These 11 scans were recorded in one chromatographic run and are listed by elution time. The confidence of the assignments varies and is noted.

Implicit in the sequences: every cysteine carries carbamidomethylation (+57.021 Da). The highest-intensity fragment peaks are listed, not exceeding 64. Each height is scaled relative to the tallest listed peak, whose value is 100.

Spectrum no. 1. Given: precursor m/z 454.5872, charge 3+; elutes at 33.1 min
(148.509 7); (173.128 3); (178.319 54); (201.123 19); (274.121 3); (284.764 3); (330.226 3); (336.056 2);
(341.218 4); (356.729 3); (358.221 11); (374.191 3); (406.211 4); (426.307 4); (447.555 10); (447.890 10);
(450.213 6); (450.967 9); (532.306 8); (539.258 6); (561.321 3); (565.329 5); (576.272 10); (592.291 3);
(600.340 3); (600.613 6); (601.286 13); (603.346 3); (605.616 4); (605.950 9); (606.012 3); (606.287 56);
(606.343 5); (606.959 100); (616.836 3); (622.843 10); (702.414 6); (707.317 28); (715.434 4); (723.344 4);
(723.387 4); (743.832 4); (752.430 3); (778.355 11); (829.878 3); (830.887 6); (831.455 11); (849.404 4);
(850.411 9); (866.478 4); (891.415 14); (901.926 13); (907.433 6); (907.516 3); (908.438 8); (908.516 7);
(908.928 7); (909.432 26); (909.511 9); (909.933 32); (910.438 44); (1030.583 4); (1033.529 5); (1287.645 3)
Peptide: TDVAKAVEAMKAK - 90%
Peaks accounted for: {"y2-NH3": 201.123, "z3": 330.226, "c5": 532.306, "z11++": 565.329, "c6": 603.346, "c12++": 616.836, "z12++": 622.843, "c7": 702.414, "c8": 831.455, "z10": 1030.583, "c10": 1033.529}

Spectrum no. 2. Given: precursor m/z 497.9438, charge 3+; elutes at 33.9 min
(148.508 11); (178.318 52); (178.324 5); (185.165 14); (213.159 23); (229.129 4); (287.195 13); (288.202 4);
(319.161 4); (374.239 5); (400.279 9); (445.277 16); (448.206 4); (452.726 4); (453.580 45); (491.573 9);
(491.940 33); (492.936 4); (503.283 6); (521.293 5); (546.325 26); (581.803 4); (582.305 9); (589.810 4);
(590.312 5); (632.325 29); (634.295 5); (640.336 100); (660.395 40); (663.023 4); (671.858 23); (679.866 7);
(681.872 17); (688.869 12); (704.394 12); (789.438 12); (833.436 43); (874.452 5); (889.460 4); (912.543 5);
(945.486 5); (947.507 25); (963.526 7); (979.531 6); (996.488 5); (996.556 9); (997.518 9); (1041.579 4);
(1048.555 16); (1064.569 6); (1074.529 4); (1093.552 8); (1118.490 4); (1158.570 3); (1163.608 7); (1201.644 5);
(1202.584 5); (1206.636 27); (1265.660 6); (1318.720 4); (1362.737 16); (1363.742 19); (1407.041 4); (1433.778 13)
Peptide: VITNTSAEYPLRK - 99%
Peaks accounted for: {"a2": 185.165, "b2": 213.159, "z2": 287.195, "z2+H": 288.202, "z3": 400.279, "c4": 445.277, "prec-H2O+++": 491.940, "c5": 546.325, "z10++": 581.803, "y10++": 589.810, "y10++ iso1": 590.312, "z11++": 632.325, "y11++": 640.336, "z5": 660.395, "c12++": 681.872, "z12++": 688.869, "c7": 704.394, "z6": 789.438, "c8": 833.436, "z8": 947.507, "y8": 963.526, "z9": 1048.555, "y9": 1064.569, "c10": 1093.552, "z10+H": 1163.608, "c11": 1206.636, "c12": 1362.737, "c12 iso1": 1363.742}

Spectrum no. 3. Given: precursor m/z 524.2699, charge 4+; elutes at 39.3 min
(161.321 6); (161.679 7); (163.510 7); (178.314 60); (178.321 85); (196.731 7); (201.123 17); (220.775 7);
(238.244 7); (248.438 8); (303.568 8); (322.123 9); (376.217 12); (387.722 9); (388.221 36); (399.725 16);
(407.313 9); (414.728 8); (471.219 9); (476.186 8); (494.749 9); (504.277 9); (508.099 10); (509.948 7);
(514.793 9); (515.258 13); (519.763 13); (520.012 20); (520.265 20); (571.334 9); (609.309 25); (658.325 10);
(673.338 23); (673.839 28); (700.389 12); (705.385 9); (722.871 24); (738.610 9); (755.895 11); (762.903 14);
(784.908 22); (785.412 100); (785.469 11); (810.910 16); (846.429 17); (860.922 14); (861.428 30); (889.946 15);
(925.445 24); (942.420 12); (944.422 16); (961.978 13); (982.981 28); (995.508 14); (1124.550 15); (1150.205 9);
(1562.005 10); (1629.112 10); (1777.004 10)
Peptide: TKEQYVQTEVDGKPTGWK - 99%
Peaks accounted for: {"c3": 376.217, "c4": 504.277, "prec-H2O++++": 519.763, "prec-NH3++++": 520.012, "prec-NH3++++ iso1": 520.265, "y11++": 609.309, "y12++": 673.338, "y12++ iso1": 673.839, "z6": 700.389, "y13++": 722.871, "c14++": 810.910, "c15++": 861.428, "c16++": 889.946, "c17++": 982.981, "c8": 995.508, "c9": 1124.550}

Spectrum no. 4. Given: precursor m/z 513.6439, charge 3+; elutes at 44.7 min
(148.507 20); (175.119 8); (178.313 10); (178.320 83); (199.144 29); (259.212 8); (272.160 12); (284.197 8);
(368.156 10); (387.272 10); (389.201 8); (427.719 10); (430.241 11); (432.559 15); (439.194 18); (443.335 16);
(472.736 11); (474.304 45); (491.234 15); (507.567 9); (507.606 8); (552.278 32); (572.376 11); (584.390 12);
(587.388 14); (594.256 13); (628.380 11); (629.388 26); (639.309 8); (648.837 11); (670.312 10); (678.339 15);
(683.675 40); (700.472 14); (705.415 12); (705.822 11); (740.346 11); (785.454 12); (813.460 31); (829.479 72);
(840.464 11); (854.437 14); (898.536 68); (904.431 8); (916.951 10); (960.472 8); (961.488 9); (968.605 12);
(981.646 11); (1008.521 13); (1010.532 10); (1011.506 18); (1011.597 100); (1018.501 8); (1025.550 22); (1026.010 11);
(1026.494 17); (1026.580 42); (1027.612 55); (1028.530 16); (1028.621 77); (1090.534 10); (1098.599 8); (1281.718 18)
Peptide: LKALEKIPAEVEAK - 90%
Peaks accounted for: {"c2": 259.212, "z4": 430.241, "c4": 443.335, "b9-NH3++": 474.304, "c5": 572.376, "c6": 700.472, "c13++": 705.415, "z8": 840.464, "c9": 981.646, "z10+H": 1098.599, "z12": 1281.718}

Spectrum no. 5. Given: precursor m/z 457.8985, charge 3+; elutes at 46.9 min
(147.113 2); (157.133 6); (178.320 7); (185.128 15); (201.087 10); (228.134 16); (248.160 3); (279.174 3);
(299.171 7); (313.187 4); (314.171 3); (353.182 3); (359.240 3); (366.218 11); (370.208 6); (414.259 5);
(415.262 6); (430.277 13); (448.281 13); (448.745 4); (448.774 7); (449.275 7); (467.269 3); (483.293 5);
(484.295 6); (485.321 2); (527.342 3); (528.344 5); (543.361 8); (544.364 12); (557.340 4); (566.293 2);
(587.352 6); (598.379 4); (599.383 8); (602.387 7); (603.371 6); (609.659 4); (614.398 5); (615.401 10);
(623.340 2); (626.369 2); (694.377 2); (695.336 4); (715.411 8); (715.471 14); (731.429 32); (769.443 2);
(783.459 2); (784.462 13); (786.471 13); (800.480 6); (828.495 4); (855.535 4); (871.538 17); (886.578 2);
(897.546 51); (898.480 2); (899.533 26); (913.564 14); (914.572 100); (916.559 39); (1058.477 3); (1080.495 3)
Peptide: FKDASEAYEALK - 90%
Peaks accounted for: {"y1": 147.113, "c5": 566.293, "y5": 623.340, "y6": 694.377, "c6": 695.336, "c9": 1058.477, "z10": 1080.495}
Probable second peptide in the scan: INAAIAAIR, 2+, precursor 456.79. Ions: b2 228.134, b3 299.171, y3 359.240, b4 370.208, y4 430.277, b5 483.293, y5 543.361, y6 614.398

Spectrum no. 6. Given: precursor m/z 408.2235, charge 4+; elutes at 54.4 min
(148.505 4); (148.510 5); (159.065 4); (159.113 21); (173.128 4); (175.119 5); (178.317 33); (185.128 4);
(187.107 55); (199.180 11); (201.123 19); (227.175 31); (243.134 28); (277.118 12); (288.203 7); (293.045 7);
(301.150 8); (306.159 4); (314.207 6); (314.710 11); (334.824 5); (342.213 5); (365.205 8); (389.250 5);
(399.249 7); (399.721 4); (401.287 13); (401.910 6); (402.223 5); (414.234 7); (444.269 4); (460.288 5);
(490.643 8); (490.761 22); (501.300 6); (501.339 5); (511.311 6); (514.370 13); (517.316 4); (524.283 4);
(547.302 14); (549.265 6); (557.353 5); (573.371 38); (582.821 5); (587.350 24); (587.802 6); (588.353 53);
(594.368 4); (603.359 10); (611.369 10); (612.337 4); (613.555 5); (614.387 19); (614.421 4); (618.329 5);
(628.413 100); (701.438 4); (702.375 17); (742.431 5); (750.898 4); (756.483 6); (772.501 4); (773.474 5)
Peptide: HGLASALGDTPHVNLK - 60%; or FDPGSPWSLELLIR - 5%
The evidence is split between these peptides.
Peaks accounted for under the best match: {"y10+++": 365.205, "y9++": 490.761, "y10++": 547.302, "y11++": 582.821, "c12++": 587.802, "z12++": 618.329, "c15++": 750.898}

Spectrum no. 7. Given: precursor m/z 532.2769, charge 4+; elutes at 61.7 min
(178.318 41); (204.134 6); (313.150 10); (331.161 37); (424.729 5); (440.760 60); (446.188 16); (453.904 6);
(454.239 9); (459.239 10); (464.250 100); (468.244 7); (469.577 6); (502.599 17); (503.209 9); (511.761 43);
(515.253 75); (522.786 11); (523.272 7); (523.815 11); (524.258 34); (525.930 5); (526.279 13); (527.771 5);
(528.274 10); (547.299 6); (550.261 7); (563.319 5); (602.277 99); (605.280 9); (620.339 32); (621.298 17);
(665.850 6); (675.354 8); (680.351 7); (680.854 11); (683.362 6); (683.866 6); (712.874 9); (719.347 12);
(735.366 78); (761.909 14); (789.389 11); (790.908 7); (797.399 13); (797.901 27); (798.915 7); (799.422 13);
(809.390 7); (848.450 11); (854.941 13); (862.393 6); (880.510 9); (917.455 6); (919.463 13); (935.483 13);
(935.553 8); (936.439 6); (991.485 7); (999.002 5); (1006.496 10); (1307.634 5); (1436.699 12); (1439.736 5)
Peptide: KQVHNPEAAGGLFGVADYPR - 90%
Peaks accounted for: {"b14+++": 469.577, "b15+++": 502.599, "b16+++": 526.279, "prec-H2O++++": 527.771, "y4": 550.261, "z5": 605.280, "y5": 621.298, "b13++": 675.354, "c13++": 683.866, "c15++": 761.909, "z16++": 809.390, "c17++": 854.941, "z19++": 991.485}

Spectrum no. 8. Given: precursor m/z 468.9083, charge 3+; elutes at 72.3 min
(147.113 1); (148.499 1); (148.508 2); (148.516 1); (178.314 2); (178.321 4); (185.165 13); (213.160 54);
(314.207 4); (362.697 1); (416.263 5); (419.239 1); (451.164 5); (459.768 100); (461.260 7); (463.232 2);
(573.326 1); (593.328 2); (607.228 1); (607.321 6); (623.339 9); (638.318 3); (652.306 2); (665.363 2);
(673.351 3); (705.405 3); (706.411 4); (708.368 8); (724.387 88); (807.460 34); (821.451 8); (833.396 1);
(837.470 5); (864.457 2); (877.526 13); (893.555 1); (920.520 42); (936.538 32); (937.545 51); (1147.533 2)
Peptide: WCDQLIAGWKK - 90%
Peaks accounted for: {"y1": 147.113, "prec-NH3+++": 463.232, "z5": 573.326, "c4": 607.228, "c10++": 638.318, "c6": 833.396, "c9": 1147.533}
Probable second peptide in the scan: VLTFDLTK, 2+, precursor 468.77. Ions: b2 213.160, b3 314.207, y5 623.339, y6 724.387, y7 837.470

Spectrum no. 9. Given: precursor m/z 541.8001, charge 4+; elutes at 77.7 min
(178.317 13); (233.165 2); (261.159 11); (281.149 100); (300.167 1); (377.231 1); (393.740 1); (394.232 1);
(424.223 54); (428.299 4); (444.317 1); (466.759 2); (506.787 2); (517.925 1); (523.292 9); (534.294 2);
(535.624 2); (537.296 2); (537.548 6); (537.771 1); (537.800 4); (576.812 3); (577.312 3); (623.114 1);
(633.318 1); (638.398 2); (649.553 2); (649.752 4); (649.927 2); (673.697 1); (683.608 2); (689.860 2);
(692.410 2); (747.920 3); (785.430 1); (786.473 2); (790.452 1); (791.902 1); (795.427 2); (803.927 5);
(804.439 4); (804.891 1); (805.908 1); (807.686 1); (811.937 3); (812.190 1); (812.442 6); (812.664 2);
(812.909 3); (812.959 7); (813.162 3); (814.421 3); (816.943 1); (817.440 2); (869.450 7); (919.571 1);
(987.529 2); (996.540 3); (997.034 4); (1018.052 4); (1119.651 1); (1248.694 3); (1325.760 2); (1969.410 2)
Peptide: RVPYSPHTTLPEGDGLALIK - 90%
Peaks accounted for: {"y8++": 393.740, "z4": 428.299, "y4": 444.317, "y10++": 506.787, "prec-H2O++++": 537.296, "prec-NH3++++": 537.548, "prec-NH3++++ iso1": 537.800, "b10++": 576.812, "b10++ iso1": 577.312, "b12++": 689.860, "y8": 786.473, "c15++": 812.909, "z16++": 816.943, "z16++ iso1": 817.440, "c16++": 869.450, "z10": 996.540, "c19++": 1018.052}

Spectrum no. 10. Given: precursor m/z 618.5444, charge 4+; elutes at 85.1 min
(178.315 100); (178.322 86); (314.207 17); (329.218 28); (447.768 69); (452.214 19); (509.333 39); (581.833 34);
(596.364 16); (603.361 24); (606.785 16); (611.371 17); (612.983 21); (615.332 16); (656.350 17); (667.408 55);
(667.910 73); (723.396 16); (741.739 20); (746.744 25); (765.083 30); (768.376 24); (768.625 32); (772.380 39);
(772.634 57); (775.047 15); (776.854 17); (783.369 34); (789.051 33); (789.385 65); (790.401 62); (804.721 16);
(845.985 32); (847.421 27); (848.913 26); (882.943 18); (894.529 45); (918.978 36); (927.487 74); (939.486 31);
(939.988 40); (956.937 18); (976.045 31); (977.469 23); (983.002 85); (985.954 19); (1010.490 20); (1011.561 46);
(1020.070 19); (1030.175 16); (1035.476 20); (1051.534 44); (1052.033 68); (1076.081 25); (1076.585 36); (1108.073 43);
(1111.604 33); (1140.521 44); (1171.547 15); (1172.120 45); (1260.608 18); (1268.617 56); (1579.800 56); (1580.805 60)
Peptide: CLLDLCKQPDAMTHPDGMQIK - 90%
Peaks accounted for: {"z11++": 606.785, "z7": 772.380, "z14++": 776.854, "y15++": 848.913, "c16++": 956.937, "z17++": 977.469, "z9": 1010.490, "y10-NH3": 1140.521, "c20++": 1171.547, "c10": 1260.608}

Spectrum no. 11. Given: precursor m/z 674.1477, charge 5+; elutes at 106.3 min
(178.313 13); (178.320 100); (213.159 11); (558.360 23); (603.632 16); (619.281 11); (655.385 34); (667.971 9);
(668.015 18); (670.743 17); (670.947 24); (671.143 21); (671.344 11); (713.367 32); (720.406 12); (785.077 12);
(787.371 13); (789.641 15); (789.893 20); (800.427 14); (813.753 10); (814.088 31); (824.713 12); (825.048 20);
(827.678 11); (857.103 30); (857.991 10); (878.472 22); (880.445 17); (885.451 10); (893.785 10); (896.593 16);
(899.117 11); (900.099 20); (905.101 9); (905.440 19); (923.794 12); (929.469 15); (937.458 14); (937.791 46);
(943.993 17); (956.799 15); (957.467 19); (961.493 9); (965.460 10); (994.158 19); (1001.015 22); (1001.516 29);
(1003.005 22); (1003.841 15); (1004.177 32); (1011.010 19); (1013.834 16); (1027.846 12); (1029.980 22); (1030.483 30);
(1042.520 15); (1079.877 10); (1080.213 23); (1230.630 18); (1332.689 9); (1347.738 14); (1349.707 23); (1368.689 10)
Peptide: VLTGLGLKPEFHEYPGMNHTISEAEIQDLK - 99%
Peaks accounted for: {"b2": 213.159, "c6": 558.360, "c12++": 655.385, "prec-NH3^5": 670.743, "prec-NH3^5 iso1": 670.947, "prec-NH3^5 iso2": 671.143, "prec-NH3^5 iso3": 671.344, "c19+++": 713.367, "z7": 800.427, "c22+++": 813.753, "z21+++": 824.713, "z21+++ iso1": 825.048, "c16++": 878.472, "c24+++": 880.445, "c9": 896.593, "y23+++": 905.101, "y23+++ iso1": 905.440, "z8": 929.469, "z24+++": 937.458, "z24+++ iso1": 937.791, "c17++": 943.993, "z17++": 965.460, "z26+++": 994.158, "c18++": 1001.015, "c18++ iso1": 1001.516, "c27+++": 1003.841, "c27+++ iso1": 1004.177, "z18++": 1029.980, "z18++ iso1": 1030.483, "c29+++": 1079.877, "c29+++ iso1": 1080.213, "z11": 1230.630}

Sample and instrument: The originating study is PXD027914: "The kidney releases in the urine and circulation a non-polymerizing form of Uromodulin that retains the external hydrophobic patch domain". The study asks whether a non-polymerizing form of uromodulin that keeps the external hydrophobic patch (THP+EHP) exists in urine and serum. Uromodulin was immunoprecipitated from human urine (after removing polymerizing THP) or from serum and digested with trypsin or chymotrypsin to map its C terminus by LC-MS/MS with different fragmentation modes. Sample details: organism: Homo sapiens; method: Orbitrap Fusion Lumos, trypsin digest, EThcD. Digestion protease: trypsin. Fragmentation by EThcD.